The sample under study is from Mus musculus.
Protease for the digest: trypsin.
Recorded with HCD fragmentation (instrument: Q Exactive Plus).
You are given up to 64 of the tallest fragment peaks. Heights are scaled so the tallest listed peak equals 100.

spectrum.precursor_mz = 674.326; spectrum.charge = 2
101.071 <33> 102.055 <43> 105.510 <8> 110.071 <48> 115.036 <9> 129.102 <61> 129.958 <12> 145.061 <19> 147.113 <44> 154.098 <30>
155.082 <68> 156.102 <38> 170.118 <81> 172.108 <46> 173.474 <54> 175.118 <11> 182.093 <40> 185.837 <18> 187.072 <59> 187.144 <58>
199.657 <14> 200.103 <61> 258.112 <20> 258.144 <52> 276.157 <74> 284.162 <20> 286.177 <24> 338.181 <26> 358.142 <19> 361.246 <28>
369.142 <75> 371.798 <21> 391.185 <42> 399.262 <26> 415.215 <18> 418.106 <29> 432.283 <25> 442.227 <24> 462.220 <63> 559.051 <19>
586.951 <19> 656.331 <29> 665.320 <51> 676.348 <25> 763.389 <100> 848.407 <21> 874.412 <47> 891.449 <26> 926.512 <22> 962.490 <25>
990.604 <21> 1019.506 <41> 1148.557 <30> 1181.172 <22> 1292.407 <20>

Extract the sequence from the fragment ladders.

The precursor is at m/z 674.326, its charge is 2+, and its neutral mass is 1346.637 Da.

The y series goes from the C-terminus, and its starting value is water plus a proton (19.018):
y1 147.113: +128.095 = K
y2 276.157: +129.044 = E
y3 391.185: +115.028 = D
y4 462.220: +71.035 = A
y 676.348: +214.128 = possibly L/I + T
y 763.389: +87.041 = S
y 891.449: +128.060 = Q
y 962.490: +71.041 = A
y 1019.506: +57.016 = G
y 1148.557: +129.051 = E
Taking the last y ion from MH+ leaves 199.09 = possibly A + Q

Sequence with mass gaps: <gap 199.09>EGAQS<gap 214.128>ADEK.

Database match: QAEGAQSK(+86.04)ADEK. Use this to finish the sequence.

Gap 199.09 -> QA (199.096)
Gap 214.128 -> K(+86.04) (214.132)
Total: 1346.631 Da calculated, 1346.637 Da from the precursor.

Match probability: 0.90
Peak labels: a1 = 101.071, imm E = 102.055, y1-H2O = 129.102, y1 = 147.113, a2 = 172.108, b2-H2O = 182.093, int(EG) = 187.072, b2 = 200.103, int(AEG) = 258.112, y2-H2O = 258.144, y2 = 276.157, int(K(+86.04)A) = 286.177, b4-NH3 = 369.142, y3 = 391.185, y4 = 462.220, parent-H2O^2 = 665.320, y5 = 676.348, y6 = 763.389, y7-NH3 = 874.412, y7 = 891.449, y8 = 962.490, y9 = 1019.506, y10 = 1148.557